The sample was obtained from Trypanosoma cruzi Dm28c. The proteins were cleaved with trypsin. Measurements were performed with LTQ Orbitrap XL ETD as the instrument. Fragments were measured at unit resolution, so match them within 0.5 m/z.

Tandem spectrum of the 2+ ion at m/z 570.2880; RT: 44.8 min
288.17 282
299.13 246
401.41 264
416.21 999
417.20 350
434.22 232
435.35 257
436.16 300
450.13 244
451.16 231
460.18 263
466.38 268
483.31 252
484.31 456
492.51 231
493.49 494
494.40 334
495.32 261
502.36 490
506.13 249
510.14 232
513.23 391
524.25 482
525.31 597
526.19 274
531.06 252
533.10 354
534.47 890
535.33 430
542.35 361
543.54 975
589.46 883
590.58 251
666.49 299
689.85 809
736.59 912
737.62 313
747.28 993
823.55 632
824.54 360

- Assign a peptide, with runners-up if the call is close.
  GDGSSFSTILR (99%)

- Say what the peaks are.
  288.17 is y2; 401.41 is y3; 502.36 is y4; 589.46 is y5; 736.59 is y6; 823.55 is y7; 484.31 is y9++; 299.13 is b4-H2O; 590.58 is y5 isotope; 737.62 is y6 isotope; 824.54 is y7 isotope

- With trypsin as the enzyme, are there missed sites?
  The peptide contains none.

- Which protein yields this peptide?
  Aconitate hydratase (TCDM_02343, V5B6G9), residues 860 to 870.

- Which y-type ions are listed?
  y2, y3, y4, y5, y6, y7 and y9.